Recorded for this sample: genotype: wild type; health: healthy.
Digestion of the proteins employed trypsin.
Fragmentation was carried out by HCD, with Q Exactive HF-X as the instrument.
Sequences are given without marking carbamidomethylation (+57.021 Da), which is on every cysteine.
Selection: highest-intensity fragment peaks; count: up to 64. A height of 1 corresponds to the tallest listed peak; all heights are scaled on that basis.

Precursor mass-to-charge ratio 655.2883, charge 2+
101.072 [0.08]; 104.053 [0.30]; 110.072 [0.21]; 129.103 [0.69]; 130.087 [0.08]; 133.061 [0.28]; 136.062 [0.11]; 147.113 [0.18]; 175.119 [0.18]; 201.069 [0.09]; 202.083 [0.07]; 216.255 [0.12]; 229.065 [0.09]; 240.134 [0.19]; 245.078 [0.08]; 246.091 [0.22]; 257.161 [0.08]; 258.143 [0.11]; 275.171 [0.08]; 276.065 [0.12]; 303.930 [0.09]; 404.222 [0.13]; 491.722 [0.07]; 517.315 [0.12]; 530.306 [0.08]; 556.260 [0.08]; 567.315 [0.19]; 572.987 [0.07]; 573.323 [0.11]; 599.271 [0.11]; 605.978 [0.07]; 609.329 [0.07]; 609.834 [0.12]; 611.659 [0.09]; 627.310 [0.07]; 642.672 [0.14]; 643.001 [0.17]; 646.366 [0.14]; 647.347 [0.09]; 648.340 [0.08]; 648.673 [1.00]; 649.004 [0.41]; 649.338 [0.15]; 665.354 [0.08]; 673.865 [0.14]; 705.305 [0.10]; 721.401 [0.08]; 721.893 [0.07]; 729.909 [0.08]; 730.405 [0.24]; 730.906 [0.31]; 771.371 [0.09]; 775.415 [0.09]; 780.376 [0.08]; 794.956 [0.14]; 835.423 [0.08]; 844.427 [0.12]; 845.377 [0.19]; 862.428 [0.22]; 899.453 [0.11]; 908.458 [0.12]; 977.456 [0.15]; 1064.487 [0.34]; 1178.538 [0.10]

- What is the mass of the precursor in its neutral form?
  The neutral mass is 1308.562 Da, from (m/z − 1.00728) × 2.

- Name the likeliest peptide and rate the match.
  MNSDSEELTQR
Reliability: 99%
Alternatives: -

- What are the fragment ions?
  175.119: y1+, 404.222: y3+, 517.315: y4+, 862.428: y7+, 977.456: y8+, 1064.487: y9+, 1178.538: y10+, 246.091: b2+, 229.065: b2-NH3+, 101.072: Q immonium, 104.053: M immonium

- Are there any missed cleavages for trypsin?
  None.